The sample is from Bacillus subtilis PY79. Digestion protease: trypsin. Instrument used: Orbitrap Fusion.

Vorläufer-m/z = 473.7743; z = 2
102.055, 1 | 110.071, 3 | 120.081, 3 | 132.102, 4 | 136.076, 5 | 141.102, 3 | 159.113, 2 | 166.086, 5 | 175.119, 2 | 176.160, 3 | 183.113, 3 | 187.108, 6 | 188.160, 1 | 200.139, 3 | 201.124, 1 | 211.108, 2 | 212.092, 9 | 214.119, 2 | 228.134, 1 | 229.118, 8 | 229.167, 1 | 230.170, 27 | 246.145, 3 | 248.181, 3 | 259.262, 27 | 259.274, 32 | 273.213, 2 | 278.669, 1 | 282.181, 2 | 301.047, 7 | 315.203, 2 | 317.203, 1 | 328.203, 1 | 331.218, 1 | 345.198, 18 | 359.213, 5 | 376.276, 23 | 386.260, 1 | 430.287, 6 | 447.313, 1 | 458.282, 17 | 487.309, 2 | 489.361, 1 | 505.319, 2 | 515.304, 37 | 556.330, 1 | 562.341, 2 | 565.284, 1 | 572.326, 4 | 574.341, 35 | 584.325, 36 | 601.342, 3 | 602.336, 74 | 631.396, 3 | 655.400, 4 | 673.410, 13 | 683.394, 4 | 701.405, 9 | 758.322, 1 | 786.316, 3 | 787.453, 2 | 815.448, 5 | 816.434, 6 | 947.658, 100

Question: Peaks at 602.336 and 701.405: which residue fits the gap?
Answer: It works out to 99.069, which fits valine (V) (residue mass 99.068).

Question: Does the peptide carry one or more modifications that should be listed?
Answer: Yes, a TMT 6/10/11-plex tag on the N-terminus.

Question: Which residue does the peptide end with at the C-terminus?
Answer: L/I, leucine or isoleucine.

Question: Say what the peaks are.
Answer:
y1: 132.10
y2: 246.15
b1: 345.20
b2: 458.28
b3: 515.30
b4: 602.34
b5: 701.41
b6: 815.45
y2-H2O: 228.13
y2-NH3: 229.12
b4-H2O: 584.33
b5-H2O: 683.39
a1: 317.20
a2: 430.29
a3: 487.31
a4: 574.34
a5: 673.41
a6: 787.45
whole tag: 230.17

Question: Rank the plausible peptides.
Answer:
1. (tmt)-DLGSVNL (prob. 0.99)